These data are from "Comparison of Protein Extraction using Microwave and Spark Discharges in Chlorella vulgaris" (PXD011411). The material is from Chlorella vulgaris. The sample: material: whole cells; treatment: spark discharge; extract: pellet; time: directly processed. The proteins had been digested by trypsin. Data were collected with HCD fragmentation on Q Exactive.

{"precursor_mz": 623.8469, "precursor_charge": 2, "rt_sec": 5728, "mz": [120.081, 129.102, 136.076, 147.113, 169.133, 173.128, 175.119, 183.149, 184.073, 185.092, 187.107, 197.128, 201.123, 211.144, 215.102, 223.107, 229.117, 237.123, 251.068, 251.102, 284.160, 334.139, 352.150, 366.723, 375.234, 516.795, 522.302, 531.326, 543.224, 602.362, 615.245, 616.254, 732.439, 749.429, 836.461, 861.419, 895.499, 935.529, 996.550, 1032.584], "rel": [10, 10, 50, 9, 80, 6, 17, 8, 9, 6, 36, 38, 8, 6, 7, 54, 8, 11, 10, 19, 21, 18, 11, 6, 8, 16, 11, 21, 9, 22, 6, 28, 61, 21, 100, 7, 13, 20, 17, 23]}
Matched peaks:
imm. F 120.08
y1 175.12
a2 187.11
b2 215.10
a3 284.16
y3 375.23
y10++ 516.80
y5 531.33
y6 602.36
y7 749.43
y8 836.46
y9 935.53
y10 1032.58
Ranked matches: {"DVPVSFAGVTVR": "high, 90%"}
Modified residues: none
Formula: C56H91N15O17
Mass error: +6.0 ppm
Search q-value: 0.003
Protein: 4-hydroxy-4-methyl-2-oxoglutarate aldolase (D9Q98_005788, A0A9D4TMR5)
Position in protein: 181-192
Neutral mass: 1245.679 Da
Order not fixed by the main ion series: D1-V2, G8-V9, T10-V11